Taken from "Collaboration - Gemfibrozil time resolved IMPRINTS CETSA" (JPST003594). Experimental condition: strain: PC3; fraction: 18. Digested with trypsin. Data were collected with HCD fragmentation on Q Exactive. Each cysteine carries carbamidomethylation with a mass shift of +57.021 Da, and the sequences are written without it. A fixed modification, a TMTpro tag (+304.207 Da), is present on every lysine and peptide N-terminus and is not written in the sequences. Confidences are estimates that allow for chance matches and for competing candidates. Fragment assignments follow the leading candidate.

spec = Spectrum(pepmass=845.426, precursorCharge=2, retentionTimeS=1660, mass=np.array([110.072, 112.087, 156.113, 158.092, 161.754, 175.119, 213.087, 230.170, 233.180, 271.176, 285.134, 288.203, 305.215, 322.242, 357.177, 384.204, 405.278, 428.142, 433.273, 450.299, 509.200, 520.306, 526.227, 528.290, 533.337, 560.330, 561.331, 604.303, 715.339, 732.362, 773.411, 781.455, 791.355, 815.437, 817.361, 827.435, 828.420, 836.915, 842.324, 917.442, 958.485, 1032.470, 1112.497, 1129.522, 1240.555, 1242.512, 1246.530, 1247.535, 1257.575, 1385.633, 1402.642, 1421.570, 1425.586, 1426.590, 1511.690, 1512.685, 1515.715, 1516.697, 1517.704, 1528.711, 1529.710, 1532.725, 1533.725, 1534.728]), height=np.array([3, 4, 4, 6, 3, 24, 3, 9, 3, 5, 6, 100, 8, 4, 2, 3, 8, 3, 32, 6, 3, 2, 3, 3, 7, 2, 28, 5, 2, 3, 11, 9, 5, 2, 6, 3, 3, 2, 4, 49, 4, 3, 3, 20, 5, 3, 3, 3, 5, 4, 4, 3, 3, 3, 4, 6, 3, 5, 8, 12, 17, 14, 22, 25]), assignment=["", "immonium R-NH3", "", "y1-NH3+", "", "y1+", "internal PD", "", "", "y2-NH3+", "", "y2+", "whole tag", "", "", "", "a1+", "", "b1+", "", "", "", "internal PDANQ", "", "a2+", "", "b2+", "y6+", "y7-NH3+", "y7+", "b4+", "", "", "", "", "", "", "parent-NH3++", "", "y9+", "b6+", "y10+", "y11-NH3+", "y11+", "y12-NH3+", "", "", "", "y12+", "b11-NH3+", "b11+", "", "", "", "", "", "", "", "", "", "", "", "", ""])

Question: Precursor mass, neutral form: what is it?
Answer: From (m/z − 1.00728) × 2 we get 1688.837 Da.

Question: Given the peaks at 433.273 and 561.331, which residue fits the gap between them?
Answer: Here the gap is 128.058, a match for glutamine (Q) with its residue mass of 128.059.

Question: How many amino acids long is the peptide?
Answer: 13 residues.

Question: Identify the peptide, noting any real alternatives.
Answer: QQPDANQGSGDLR
Confidence in the match: secure, 99%

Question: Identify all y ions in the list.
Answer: y1, y2, y6, y7, y9, y10, y11 and y12.

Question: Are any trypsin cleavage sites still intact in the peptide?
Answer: Missed sites: 0.

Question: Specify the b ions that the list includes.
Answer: b1, b2, b4, b6 and b11.

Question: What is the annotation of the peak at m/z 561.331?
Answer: m/z 561.331 is labelled b2+, which refers to the first 2 residues (QQ), charge 1+.